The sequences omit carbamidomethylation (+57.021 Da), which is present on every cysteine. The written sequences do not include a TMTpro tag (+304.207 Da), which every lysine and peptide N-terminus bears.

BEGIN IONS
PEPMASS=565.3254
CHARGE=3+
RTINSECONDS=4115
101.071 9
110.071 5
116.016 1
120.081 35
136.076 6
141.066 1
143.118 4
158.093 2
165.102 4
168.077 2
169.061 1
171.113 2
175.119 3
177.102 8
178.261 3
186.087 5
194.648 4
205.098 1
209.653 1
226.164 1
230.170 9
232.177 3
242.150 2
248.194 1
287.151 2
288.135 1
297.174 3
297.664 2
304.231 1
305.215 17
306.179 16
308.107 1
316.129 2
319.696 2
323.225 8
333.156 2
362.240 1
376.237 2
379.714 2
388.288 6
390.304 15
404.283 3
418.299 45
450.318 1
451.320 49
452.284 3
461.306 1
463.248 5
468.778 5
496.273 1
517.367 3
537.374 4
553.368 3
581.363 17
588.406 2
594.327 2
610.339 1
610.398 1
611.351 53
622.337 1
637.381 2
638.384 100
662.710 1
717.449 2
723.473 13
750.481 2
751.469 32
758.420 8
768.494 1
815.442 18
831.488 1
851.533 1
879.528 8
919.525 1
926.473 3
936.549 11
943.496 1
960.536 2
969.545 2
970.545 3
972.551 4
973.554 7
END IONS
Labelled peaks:
451.32	y1
226.16	y1 2+
611.35	y2
306.18	y2 2+
758.42	y3
379.71	y3 2+
815.44	y4
943.50	y5
418.30	b1
581.36	b2
638.38	b3
751.47	b4
879.53	b5
936.55	b6
594.33	y2-NH3
297.66	y2-NH3 2+
926.47	y5-NH3
919.53	b6-NH3
390.30	a1
553.37	a2
723.47	a4
851.53	a5
143.12	GI-CO internal
158.09	QG-CO internal
171.11	GI internal
177.10	GF-CO internal
186.09	QG internal
205.10	GF internal
242.15	IQ internal
308.11	FC internal
333.16	QGF internal
101.07	imm. Q
120.08	imm. F
136.08	imm. Y
305.22	tag ion
Rank 1: LYGIQGFCK
Match confidence: almost certain, 99%
Elemental formula: C66[13C]14H126N14[15N]4O19S
Calculated mass: 1692.9518 Da
Precursor mass error: +1.5 ppm
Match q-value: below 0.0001
Protein: GrpE protein homolog 1, mitochondrial (Grpel1, Q99LP6)
Precursor neutral mass: 1692.954 Da

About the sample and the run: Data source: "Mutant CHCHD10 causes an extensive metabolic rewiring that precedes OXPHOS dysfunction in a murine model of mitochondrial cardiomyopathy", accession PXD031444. The specimen is from Mus musculus. The study asks how mutant CHCHD10 drives metabolic rewiring and the mitochondrial integrated stress response in the heart before bioenergetic failure. Heart tissue from CHCHD10 knock-in mutant mice and wild-type controls was profiled by proteomics. Sample conditions: material: heart. The enzyme used for digestion was trypsin. Acquisition details: instrument Orbitrap Fusion Lumos, fragmentation HCD.